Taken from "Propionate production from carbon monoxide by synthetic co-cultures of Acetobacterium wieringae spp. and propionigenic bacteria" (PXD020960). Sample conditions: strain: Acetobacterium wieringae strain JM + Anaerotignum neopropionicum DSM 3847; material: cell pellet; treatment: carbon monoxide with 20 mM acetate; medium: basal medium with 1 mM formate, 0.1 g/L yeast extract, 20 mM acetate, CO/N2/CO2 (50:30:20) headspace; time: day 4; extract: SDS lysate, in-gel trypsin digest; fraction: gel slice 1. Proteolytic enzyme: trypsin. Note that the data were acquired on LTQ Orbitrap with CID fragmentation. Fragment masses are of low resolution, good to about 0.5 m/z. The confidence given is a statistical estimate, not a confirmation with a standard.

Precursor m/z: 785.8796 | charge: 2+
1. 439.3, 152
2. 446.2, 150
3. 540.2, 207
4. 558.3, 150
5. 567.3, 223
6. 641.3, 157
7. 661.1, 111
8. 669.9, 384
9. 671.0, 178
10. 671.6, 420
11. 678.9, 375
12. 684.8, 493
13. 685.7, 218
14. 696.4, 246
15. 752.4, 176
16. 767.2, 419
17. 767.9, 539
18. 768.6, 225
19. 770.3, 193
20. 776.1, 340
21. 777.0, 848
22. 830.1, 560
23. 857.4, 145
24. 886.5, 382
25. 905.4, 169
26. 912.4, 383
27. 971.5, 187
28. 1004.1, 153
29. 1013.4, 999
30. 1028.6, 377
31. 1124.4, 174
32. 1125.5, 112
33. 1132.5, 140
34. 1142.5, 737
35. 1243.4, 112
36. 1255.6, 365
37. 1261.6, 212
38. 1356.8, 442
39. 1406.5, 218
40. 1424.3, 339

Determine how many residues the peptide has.
Residue count: 13.

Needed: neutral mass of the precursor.
The calculation (m/z − 1.00728) × 2 returns 1569.745 Da.

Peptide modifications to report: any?
No modification to report.

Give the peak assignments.
439.3 = y3 +EYK | 567.3 = y4 +Q | 696.4 = y5 +E | 912.4 = y7 +ES | 1013.4 = y8 +T | 1142.5 = y9 +E | 1255.6 = y10 +L | 1356.8 = y11 +T | 678.9 = y11++ | 558.3 = b5 | 1132.5 = b10 | 1261.6 = b11 +E | 1124.4 = y9-H2O | 540.2 = b5-H2O | 641.3 = b6-H2O | 770.3 = b7-H2O | 857.4 = b8-H2O | 777.0 = p-H2O++

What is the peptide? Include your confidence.
* TLTLETESEQEYK (99%)

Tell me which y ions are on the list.
y3, y4, y5, y7, y8, y9, y10 and y11.

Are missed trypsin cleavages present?
Missed cleavages: none.